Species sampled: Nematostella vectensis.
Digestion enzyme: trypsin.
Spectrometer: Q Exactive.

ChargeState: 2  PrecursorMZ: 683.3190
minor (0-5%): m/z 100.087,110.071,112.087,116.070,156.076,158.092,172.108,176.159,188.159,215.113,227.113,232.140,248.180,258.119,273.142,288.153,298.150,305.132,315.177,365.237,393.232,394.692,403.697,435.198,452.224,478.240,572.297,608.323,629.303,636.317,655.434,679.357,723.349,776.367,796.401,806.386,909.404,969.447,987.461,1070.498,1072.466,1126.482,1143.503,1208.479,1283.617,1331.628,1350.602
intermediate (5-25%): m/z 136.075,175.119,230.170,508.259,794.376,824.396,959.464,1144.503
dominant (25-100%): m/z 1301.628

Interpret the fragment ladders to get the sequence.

The uncharged mass of the precursor at m/z 683.3190 (2+) is 1364.623 Da.

b ions, from the N-terminus, starting at a proton (1.007):
b1 393.232: +392.225 = Y with the terminal +229.16
b2 508.259: +115.027 = D
b3 636.317: +128.058 = Q
b4 723.349: +87.032 = S
b5 824.396: +101.047 = T
b6 987.461: +163.065 = Y
From the final b ion to the full peptide (MH+, water subtracted): 360.16 = a stretch that the mass alone does not identify

So far the sequence reads [+229.1629]-YDQSTY[360.16], with masses in place of the unread parts.

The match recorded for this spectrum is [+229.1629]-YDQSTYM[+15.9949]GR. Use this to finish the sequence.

360.16: M[+15.9949]GR, 360.158 by calculation
Whole peptide: calculated 1364.623 Da, measured 1364.623.

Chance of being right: 99%
Peak labels: intact tag = 230.17, a6+ = 959.46, b2+ = 508.26, y7-CH4SO+ = 794.38, imm Y = 136.08, y1+ = 175.12, b5+ = 824.40, y1-NH3+ = 158.09, b3+ = 636.32, y8-CH4SO+ = 909.40, b1+ = 393.23, b6+ = 987.46, y2+ = 232.14, b4+ = 723.35, imm R-NH3 = 112.09, b5-H2O+ = 806.39, a1+ = 365.24, y2-NH3+ = 215.11, b7-CH4SO+ = 1070.50, a5+ = 796.40, a3+ = 608.32, y3-CH4SO+ = 315.18, y4-CH4SO+ = 478.24, b6-H2O+ = 969.45